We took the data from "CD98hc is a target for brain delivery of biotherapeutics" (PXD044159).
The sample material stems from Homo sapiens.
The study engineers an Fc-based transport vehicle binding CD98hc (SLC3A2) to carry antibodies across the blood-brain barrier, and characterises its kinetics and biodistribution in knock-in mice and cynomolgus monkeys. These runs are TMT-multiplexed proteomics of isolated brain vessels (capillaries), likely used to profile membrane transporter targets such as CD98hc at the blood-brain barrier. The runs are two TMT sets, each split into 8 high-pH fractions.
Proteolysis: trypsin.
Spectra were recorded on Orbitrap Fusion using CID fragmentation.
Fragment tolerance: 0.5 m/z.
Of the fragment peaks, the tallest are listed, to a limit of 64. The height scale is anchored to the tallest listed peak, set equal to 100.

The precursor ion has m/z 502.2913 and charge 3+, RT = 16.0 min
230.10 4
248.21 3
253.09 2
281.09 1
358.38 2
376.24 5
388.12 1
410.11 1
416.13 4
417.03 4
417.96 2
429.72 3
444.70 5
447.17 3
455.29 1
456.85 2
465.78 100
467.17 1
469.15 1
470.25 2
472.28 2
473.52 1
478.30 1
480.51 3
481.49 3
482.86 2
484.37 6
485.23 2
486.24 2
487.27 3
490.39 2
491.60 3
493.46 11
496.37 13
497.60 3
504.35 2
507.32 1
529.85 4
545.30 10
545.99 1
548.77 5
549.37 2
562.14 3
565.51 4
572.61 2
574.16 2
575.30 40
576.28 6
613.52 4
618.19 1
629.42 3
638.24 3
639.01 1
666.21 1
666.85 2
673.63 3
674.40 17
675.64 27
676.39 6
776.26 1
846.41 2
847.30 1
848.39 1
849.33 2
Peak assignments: b7++ at 465.78, precursor-H2O+++ at 496.37, y10++ or b9++ at 545.30, y5 at 575.30, y5 isotope at 576.28, y6 at 674.40
ID: (+229.16)-VSSQVTVASELR - confident, 98%
Modifications: a TMT 6/10/11-plex tag on the N-terminus; Intensity explained: 51%; Bond coverage: 2 of 11; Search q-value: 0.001; Species: Homo sapiens; Residues the ladder does not order: V1-T6, A8-R12